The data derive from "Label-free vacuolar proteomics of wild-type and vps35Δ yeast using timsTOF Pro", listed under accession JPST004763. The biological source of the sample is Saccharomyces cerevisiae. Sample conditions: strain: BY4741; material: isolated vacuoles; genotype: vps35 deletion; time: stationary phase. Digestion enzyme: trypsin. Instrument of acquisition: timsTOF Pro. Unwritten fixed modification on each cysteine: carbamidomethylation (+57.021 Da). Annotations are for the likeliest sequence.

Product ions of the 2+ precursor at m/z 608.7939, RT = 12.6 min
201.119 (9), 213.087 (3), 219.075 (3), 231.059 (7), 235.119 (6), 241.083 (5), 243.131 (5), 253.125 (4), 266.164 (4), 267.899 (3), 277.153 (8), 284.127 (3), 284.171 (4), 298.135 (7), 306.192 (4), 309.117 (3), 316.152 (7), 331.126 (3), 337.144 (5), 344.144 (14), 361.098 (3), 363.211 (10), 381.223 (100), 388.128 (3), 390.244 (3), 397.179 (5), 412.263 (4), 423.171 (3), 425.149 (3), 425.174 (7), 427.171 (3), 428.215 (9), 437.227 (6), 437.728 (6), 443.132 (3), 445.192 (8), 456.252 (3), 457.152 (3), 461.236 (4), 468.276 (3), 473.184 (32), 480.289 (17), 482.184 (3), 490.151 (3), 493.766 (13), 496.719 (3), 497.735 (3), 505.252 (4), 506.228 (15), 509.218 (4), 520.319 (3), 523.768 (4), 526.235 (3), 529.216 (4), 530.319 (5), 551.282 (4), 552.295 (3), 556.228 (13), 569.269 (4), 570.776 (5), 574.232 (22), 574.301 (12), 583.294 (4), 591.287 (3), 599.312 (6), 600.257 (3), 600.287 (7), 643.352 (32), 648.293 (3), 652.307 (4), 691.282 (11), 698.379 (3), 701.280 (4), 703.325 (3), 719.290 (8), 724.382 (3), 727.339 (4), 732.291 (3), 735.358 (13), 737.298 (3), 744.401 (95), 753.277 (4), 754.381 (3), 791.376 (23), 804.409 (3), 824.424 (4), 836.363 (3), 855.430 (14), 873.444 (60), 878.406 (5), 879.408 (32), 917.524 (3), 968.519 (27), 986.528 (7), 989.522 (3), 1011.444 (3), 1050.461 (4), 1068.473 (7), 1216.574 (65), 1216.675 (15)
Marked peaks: y2 +HK = 284.171 | y3 +P = 381.223 | y4 +V = 480.289 | y5 +Y = 643.352 | y6 +T = 744.401 | y7 +E = 873.444 | y7²⁺ = 437.227 | y8 +L = 986.528 | y8²⁺ = 493.766 | y9²⁺ +D = 551.282 | b2 +DD = 231.059 | b3 +L = 344.144 | b4 +E = 473.184 | b5 +T = 574.232 | b6 +Y = 737.298 | b7 +V = 836.363 | y3-H2O = 363.211 | y7-H2O = 855.430 | y7-H2O²⁺ = 428.215 | y8-H2O = 968.519 | b5-H2O = 556.228 | b6-H2O = 719.290 | a3 = 316.152 | a4 = 445.192 | p-NH3²⁺ = 600.287 | p = 1216.574 | int(PH) = 235.119 | int(LE) = 243.131 | int(TYVP) = 461.236 | y7²⁺+i = 437.728
Peptide call: DDLETYVPHK
Assignment confidence: almost certain, 99%
Not ruled out: none
Modifications: none
Elemental formula: C54H81N13O19
Precursor mass error: -3.2 ppm
Intensity explained: 62%
Taxon: Saccharomyces cerevisiae
Order taken from the database: H9-K10